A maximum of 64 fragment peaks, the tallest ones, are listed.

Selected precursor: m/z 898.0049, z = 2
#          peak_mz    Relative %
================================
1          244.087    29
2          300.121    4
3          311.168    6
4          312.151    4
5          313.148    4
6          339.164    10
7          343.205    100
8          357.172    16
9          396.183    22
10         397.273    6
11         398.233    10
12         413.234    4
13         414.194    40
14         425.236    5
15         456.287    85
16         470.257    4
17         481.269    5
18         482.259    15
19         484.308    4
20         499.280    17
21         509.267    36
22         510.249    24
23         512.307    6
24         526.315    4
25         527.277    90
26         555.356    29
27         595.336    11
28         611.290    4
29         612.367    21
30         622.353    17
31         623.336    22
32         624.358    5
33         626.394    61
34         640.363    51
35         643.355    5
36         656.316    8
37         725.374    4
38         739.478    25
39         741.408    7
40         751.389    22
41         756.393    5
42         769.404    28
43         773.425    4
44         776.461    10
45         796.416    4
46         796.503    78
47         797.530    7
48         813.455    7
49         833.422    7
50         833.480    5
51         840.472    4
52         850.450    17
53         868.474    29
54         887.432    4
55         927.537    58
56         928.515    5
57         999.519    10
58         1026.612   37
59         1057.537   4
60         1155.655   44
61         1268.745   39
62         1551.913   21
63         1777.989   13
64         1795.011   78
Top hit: ENIGLIEVMGLAVLPAR
Certainty: 99%
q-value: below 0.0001
Stretches of unproven order: P15-R17
Fragment assignments:
* 343.21 = y3
* 527.28 = b5
* 456.29 = y4
* 796.50 = y8
* 1795.01 = prec
* 626.39 = y6
* 927.54 = y9
* 640.36 = b6
* 1155.66 = y11
* 414.19 = b4
* 1268.75 = y12
* 1026.61 = y10
* 509.27 = b5-H2O
* 868.47 = b8
* 244.09 = b2
* 555.36 = y5
* 769.40 = b7
* 739.48 = y7
* 510.25 = b5-NH3
* 396.18 = b4-H2O
* 751.39 = b7-H2O
* 623.34 = b6-NH3
* 1551.91 = y15
* 612.37 = a6
* 499.28 = a5
* 850.45 = b8-H2O
* 622.35 = b6-H2O
* 357.17 = b3
* 339.16 = b3-H2O
* 776.46 = y15²⁺
* 999.52 = b9
* 741.41 = a7
* 833.48 = y16²⁺
* 413.23 = internal GLIE
* 840.47 = a8

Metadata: The sample was digested using trypsin.